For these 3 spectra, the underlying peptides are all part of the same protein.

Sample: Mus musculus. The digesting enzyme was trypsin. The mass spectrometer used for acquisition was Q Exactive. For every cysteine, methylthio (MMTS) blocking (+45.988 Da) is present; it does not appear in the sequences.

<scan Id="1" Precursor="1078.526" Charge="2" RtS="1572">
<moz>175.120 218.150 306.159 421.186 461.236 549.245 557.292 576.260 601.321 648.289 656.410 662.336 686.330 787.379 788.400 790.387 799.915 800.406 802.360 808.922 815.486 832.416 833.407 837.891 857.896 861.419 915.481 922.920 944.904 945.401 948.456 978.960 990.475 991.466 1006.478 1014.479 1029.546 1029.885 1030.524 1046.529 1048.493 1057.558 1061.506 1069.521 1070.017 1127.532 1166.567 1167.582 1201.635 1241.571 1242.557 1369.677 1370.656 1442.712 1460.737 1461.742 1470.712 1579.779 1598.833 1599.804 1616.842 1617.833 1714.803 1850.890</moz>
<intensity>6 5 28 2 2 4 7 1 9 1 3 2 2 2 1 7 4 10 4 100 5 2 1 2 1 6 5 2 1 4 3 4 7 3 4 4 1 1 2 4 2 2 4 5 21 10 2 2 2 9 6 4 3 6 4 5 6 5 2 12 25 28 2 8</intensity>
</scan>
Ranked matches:
1. KALEDETKNHEAQIQDMR 99%
Identified fragments:
ion	m/z
y1	175.120
y2	306.159
y3	421.186
y4	549.245
b5	557.292
y5	662.336
b6	686.330
b7	787.379
y6	790.387
y14++	857.896
y7	861.419
b8	915.481
y16++	978.960
y8	990.475
b17++	991.466
y17++	1014.479
precursor-H2O++	1069.521
precursor-NH3++	1070.017
y9	1127.532
b10	1166.567
y10	1241.571
y11	1369.677
y12	1470.712
y14	1714.803
b16	1850.890

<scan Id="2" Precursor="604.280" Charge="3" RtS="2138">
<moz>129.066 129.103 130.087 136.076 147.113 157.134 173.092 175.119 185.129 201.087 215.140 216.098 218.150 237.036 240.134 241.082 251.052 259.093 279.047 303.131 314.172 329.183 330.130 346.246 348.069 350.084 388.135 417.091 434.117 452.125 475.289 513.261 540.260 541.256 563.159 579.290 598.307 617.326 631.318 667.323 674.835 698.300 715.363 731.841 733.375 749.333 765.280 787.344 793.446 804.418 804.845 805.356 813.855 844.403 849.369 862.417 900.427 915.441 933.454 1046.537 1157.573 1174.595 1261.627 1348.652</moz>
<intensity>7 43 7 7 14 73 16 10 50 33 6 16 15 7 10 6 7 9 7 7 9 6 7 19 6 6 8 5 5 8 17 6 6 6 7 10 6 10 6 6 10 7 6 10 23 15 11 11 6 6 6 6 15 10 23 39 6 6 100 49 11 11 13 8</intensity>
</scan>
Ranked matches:
1. IAECSSQLAEEEEKAK 99%
Identified fragments:
ion	m/z
y1-H2O	129.103
y1-NH3	130.087
y1	147.113
a2	157.134
int AE-CO	173.092
b2	185.129
int AE	201.087
int SQ	216.098
y2	218.150
int CS	237.036
int EE-H2O	241.082
int EC-CO	251.052
int EE	259.093
int EC	279.047
int SSQ	303.131
b3	314.172
int SQL	329.183
int AEE	330.130
y3	346.246
int AEC	350.084
int EEE	388.135
int CSSQ	452.125
y4	475.289
y10-NH3++	579.290
y11++	631.318
y12++	674.835
y6-H2O	715.363
y6	733.375
y13++	749.333
y14-H2O++	804.845
y14++	813.855
y7-H2O	844.403
y15++	849.369
y7	862.417
y8-H2O	915.441
y8	933.454
y9	1046.537
y10-NH3	1157.573
y10	1174.595
y11	1261.627
y12	1348.652

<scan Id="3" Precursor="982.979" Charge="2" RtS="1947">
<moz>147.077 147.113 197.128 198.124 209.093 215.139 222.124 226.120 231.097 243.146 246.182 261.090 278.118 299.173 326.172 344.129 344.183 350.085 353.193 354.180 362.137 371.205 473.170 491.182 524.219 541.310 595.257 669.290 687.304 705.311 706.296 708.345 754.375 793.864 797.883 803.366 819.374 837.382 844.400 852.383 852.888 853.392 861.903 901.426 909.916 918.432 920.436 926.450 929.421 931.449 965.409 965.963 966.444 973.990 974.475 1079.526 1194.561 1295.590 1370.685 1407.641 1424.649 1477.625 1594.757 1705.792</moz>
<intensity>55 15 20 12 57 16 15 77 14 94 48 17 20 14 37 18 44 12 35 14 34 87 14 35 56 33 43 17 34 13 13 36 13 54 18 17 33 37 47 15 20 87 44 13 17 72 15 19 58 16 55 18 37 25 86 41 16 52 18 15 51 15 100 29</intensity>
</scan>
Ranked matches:
1. NKQGLETDNKELACEVK 99%
Identified fragments:
ion	m/z
y1	147.113
b2-NH3	226.120
int ET	231.097
b2	243.146
y2	246.182
int QGL	299.173
int LET-H2O	326.172
int LET	344.183
int ACE	350.085
b3-H2O	353.193
b3-NH3	354.180
b3	371.205
y4	524.219
b5	541.310
y5	595.257
y6	708.345
b7-NH3	754.375
y14++	797.883
y7-H2O	819.374
y7	837.382
y15-H2O++	852.888
y15-NH3++	853.392
y15++	861.903
b16-NH3++	901.426
b16++	909.916
precursor-NH3++	974.475
y9	1079.526
y10	1194.561
y11	1295.590
b12	1370.685
y12-NH3	1407.641
y12	1424.649
y14	1594.757
y15-NH3	1705.792

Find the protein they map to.
Myosin-10 (Myh10, Q61879).